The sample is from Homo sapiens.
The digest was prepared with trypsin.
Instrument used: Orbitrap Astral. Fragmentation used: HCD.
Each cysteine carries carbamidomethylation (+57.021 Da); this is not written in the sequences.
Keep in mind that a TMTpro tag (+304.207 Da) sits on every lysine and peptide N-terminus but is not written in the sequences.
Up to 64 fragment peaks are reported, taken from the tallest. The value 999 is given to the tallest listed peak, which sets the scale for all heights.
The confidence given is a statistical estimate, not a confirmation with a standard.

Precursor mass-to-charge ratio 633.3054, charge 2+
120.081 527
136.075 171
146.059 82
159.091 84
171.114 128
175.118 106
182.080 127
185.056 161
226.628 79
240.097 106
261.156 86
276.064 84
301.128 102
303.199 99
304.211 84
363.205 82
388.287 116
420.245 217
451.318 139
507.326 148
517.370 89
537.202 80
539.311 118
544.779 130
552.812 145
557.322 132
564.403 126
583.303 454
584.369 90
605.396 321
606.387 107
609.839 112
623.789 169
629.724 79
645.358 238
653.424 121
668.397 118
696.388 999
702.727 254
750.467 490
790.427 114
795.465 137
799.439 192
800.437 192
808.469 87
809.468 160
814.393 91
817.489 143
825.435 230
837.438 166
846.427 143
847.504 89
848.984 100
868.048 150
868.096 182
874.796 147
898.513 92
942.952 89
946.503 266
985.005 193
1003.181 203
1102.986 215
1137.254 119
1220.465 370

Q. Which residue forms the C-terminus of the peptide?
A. Tyrosine (Y)

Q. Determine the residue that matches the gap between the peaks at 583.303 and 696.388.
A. Subtraction gives 113.085, which matches the residue mass of leucine or isoleucine (L/I) (113.084).

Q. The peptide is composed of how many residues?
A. Length: 7 residues.

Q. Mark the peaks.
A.
- y1 +Y, 182.08
- b1 +D, 420.25
- b2 +Y, 583.30
- b3 +L, 696.39
- b4 +L, 809.47
- a3, 668.40
- Y immonium, 136.08

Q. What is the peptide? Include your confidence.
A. DYLLCDY
Chance of being right: 90%

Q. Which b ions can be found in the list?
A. b1, b2, b3 and b4.